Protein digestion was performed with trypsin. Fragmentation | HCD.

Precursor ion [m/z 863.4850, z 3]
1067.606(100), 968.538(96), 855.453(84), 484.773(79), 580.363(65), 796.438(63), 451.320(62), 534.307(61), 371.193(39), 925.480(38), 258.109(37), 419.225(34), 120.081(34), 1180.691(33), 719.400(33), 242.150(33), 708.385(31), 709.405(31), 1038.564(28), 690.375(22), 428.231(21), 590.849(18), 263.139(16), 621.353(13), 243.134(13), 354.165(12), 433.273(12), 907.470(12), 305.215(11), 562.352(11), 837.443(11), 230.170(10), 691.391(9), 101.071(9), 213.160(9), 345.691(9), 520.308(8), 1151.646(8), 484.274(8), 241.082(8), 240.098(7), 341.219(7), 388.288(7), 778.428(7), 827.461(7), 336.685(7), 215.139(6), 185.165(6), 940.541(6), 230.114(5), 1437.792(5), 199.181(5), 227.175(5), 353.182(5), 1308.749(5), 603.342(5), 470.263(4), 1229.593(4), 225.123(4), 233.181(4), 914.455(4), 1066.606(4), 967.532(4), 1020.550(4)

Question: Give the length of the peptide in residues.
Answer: 17 residues in total.

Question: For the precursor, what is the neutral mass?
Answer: 2587.433 Da. Working: subtract the proton mass 1.00728 from the m/z, then multiply by 3.

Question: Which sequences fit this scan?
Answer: (+304.21)-QSTSFLVLQEILESEEK(+304.21) (0.99)

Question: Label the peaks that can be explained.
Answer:
101.071	imm(Q)
120.081	imm(F)
185.165	LV-CO internal
199.181	IL-CO internal
213.160	LV internal
215.139	EI-CO internal
225.123	EI-H2O internal
227.175	IL internal
230.114	QE-CO internal
240.098	QE-H2O internal
242.150	LQ internal
243.134	EI internal
258.109	QE internal
305.215	tag ion
341.219	VLQ internal
353.182	LQE-H2O internal
371.193	LQE internal
433.273	b1
451.320	y1
470.263	VLQE internal
484.274	LQEI internal
520.308	b2
562.352	y2-H2O
580.363	y2
603.342	b3-H2O
621.353	b3
690.375	b4-H2O
691.391	y3-H2O
708.385	b4
709.405	y3
778.428	y4-H2O
796.438	y4
827.461	a5
837.443	b5-H2O
855.453	b5
907.470	y5-H2O
925.480	y5
940.541	a6
968.538	b6
1020.550	y6-H2O
1038.564	y6
1067.606	b7
1151.646	y7
1180.691	b8
1308.749	b9
1437.792	b10

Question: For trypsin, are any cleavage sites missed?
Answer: None present.

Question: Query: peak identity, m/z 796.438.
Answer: At m/z 796.438 the ion is y4, which denotes the last 4 residues (SEEK), charge 1+.

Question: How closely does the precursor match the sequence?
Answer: The m/z should be 863.4820 in theory, so the error is +3.5 ppm.